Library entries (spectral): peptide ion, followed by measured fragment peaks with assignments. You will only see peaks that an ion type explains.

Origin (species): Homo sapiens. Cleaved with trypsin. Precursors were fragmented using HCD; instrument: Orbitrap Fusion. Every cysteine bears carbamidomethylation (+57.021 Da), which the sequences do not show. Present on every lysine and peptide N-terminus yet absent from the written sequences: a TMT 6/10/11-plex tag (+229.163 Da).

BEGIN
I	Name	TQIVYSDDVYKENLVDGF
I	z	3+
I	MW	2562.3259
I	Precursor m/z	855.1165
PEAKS
120.080 | 57 [imm. F]
136.075 | 80 [imm. Y]
166.086 | 47 [y1]
187.107 | 8 [internal DV-CO]
200.138 | 11 [internal NL-CO]
203.066 | 7 [internal SD]
215.103 | 8 [internal DV]
223.107 | 24 [y2]
228.135 | 7 [internal NL]
230.170 | 71 [whole tag]
244.092 | 7 [internal EN]
251.103 | 7 [internal YS]
272.124 | 6 [internal VDG]
318.093 | 12 [internal SDD]
331.217 | 11 [b1]
338.134 | 6 [y3]
459.276 | 52 [b2]
481.157 | 12 [internal YSDD]
521.325 | 10 [internal YK]
544.366 | 17 [a3]
572.359 | 76 [b3]
601.345 | 9 [internal KEN]
643.432 | 10 [a4]
650.370 | 9 [internal YKE]
671.428 | 100 [b4]
764.418 | 15 [internal YKEN]
834.494 | 28 [b5]
885.990 | 15 [b11^2+]
921.517 | 6 [b6]
950.509 | 16 [b12^2+]
1007.528 | 35 [b13^2+]
1036.539 | 13 [b7]
1150.620 | 8 [y8]
1151.579 | 53 [b8]
1250.648 | 10 [b9]
END
How sure: 99%

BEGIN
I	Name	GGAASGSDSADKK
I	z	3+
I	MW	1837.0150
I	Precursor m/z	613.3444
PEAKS
230.169 | 100 [whole tag]
287.191 | 11 [b1]
367.269 | 75 [y2^2+]
376.275 | 25 [y1]
387.254 | 12 [a3]
415.250 | 13 [b3]
475.265 | 7 [y10^3+]
486.284 | 14 [b4]
503.817 | 61 [y5^2+]
573.316 | 6 [b5]
607.347 | 6 [precursor-H2O^3+]
607.674 | 12 [precursor-NH3^3+]
630.339 | 5 [b6]
676.873 | 7 [y9^2+]
712.389 | 7 [y10^2+]
731.878 | 10 [b12^2+]
733.528 | 8 [y2]
747.916 | 5 [y11^2+]
1105.491 | 37 [b11]
1352.747 | 6 [y9]
END
How sure: 99%

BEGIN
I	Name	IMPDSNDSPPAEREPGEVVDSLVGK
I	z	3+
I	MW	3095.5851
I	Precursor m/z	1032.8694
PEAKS
230.170 | 100 [whole tag]
284.124 | 4 [internal EPG]
315.258 | 30 [a1]
343.253 | 60 [b1]
376.275 | 19 [y1]
383.193 | 4 [internal PGEV]
433.296 | 38 [y2]
446.299 | 10 [a2]
474.294 | 52 [b2]
529.187 | 4 [internal PDSND]
532.363 | 17 [y3]
645.446 | 5 [y4]
686.373 | 22 [b4]
732.480 | 36 [y5]
807.460 | 7 [y13^2+]
820.397 | 4 [b13^2+]
847.508 | 9 [y6]
887.451 | 4 [b6]
946.559 | 5 [y7]
1002.475 | 34 [b7]
1004.541 | 17 [y17^2+]
1026.485 | 4 [b17^2+]
1027.207 | 4 [precursor-NH3^3+]
1045.635 | 4 [y8]
1048.070 | 36 [y18^2+]
1071.499 | 4 [b8-H2O]
1089.506 | 15 [b8]
1183.051 | 9 [b20^2+]
1206.114 | 16 [y21^2+]
1312.175 | 15 [y23^2+]
1328.763 | 14 [y11]
1377.670 | 7 [y24^2+]
1457.794 | 4 [y12]
END
How sure: 99%

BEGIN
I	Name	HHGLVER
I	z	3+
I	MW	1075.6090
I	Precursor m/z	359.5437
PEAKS
143.118 | 12 [internal GL-CO]
158.092 | 10 [y1-NH3]
167.092 | 5 [internal HG-CO]
171.112 | 8 [internal GL]
175.118 | 62 [y1]
184.117 | 6 [b1^2+]
185.164 | 4 [internal LV-CO]
195.087 | 11 [internal HG]
201.123 | 4 [internal VE-CO]
213.160 | 3 [internal LV]
229.118 | 9 [internal VE]
230.169 | 88 [whole tag]
252.647 | 26 [b2^2+]
270.181 | 5 [internal GLV]
281.157 | 36 [b3^2+]
286.150 | 2 [y2-H2O]
287.134 | 11 [y2-NH3]
304.160 | 11 [y2]
308.171 | 2 [internal HGL]
337.698 | 7 [b4^2+]
339.233 | 36 [a1]
355.699 | 10 [y6^2+]
367.228 | 100 [b1]
386.204 | 6 [y3-NH3]
403.228 | 28 [y3]
476.292 | 2 [a2]
504.290 | 2 [b2]
516.313 | 18 [y4]
556.311 | 3 [y5-NH3]
561.308 | 5 [b3]
573.333 | 67 [y5]
710.393 | 7 [y6]
END
How sure: 99%

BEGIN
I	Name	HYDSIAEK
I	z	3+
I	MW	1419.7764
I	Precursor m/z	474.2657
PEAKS
136.075 | 42 [imm. Y]
184.118 | 5 [b1^2+]
230.170 | 66 [whole tag]
244.158 | 10 [y2-H2O^2+]
265.649 | 6 [b2^2+]
323.163 | 58 [b3^2+]
339.234 | 11 [a1]
357.673 | 31 [b4-H2O^2+]
366.679 | 28 [b4^2+]
367.229 | 55 [b1]
376.275 | 100 [y1]
487.304 | 18 [y2-H2O]
505.318 | 93 [y2]
530.291 | 8 [b2]
576.354 | 80 [y3]
645.318 | 46 [b3]
689.437 | 5 [y4]
704.352 | 5 [a4]
714.339 | 24 [b4-H2O]
732.346 | 41 [b4]
END
How sure: 99%